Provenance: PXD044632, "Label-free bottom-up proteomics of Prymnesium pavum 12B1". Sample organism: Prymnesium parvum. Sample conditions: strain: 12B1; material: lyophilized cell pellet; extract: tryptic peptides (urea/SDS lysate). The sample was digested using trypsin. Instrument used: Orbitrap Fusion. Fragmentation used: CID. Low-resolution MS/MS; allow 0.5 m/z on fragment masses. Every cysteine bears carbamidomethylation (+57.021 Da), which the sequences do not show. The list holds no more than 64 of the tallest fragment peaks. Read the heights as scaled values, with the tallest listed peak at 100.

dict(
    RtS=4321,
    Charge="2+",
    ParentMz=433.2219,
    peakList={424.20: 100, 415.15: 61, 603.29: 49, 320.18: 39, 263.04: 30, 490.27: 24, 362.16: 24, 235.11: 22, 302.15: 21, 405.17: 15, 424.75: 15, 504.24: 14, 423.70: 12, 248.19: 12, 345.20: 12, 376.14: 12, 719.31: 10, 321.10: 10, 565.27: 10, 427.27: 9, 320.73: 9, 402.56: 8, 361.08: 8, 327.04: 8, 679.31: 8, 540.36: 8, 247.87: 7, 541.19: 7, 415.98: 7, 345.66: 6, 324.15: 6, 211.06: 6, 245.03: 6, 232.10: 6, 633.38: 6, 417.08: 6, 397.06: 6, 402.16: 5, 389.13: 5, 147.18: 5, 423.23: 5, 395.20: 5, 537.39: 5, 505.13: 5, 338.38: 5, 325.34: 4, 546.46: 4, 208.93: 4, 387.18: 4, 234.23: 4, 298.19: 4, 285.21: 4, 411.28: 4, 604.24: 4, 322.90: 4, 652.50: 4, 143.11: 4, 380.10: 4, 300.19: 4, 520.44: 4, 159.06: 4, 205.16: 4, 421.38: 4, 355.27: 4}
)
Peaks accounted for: 147.18 = y1 | 248.19 = y2 | 362.16 = y3 | 603.29 = y6 | 263.04 = b2 | 320.18 = b3 | 504.24 = b5 | 719.31 = b7 | 345.20 = y3-NH3 | 245.03 = b2-H2O | 415.15 = b4-H2O | 235.11 = a2 | 405.17 = a4 | 302.15 = b3-H2O or y6++ | 424.20 = parent-H2O++ | 415.98 = b4-H2O 13C | 505.13 = b5 13C | 604.24 = y6 13C
Best candidate: (+27.99)-FSGLANTK
Reliability: 90%
Close rivals: none
Modified residues: formylation on the N-terminus | Elemental formula: C38H60N10O13 | Theoretical neutral mass: 864.4341 Da | Precursor mass error: -5.6 ppm | Bonds covered: 5 of 7 | Source protein: Ribosomal eL28/Mak16 domain-containing protein (AB1Y20_001962, A0AB34J9N1) | Protein positions: 53-60 | Taxon: Prymnesium parvum | Precursor neutral mass: 864.429 Da